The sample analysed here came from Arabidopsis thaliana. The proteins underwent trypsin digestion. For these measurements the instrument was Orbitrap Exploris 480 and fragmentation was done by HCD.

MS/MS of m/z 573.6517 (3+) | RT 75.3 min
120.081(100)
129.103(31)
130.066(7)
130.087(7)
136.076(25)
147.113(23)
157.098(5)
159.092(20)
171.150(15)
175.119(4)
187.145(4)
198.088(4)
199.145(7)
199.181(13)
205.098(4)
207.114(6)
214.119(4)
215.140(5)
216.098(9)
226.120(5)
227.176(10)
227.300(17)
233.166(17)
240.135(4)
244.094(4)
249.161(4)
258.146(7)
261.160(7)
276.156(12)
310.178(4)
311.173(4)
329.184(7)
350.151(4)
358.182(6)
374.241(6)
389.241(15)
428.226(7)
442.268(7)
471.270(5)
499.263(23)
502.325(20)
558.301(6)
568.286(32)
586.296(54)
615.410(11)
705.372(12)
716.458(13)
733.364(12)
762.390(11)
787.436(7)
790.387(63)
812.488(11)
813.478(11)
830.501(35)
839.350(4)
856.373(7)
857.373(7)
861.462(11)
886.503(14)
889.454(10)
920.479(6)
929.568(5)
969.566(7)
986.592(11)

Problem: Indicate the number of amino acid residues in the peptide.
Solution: Peptide length = 16 residues.

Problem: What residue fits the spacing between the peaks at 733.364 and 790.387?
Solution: The gap is 57.023, which matches glycine (G), residue mass 57.021.

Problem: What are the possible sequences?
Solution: REAAASFGVNTILLEK
Probability: 0.99

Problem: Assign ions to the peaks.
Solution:
* 120.081 = imm. F
* 129.103 = y1-H2O
* 130.087 = y1-NH3
* 147.113 = y1
* 157.098 = internal GV
* 187.145 = internal TI-CO
* 198.088 = internal NT-H2O
* 199.181 = internal IL-CO
* 205.098 = internal FG
* 214.119 = internal VN
* 215.140 = internal TI
* 216.098 = internal NT
* 227.176 = internal IL
* 258.146 = y2-H2O
* 276.156 = y2
* 311.173 = internal NTI-H2O
* 329.184 = internal NTI
* 358.182 = b7-H2O(2+)
* 389.241 = y3
* 428.226 = b4
* 442.268 = internal NTIL
* 471.270 = a5
* 499.263 = b5
* 502.325 = y4
* 558.301 = a6
* 568.286 = b6-H2O
* 586.296 = b6
* 615.410 = y5
* 705.372 = a7
* 716.458 = y6
* 733.364 = b7
* 762.390 = a8
* 790.387 = b8
* 812.488 = y7-H2O
* 813.478 = y7-NH3
* 830.501 = y7
* 861.462 = a9
* 889.454 = b9
* 929.568 = y8
* 969.566 = y9-NH3
* 986.592 = y9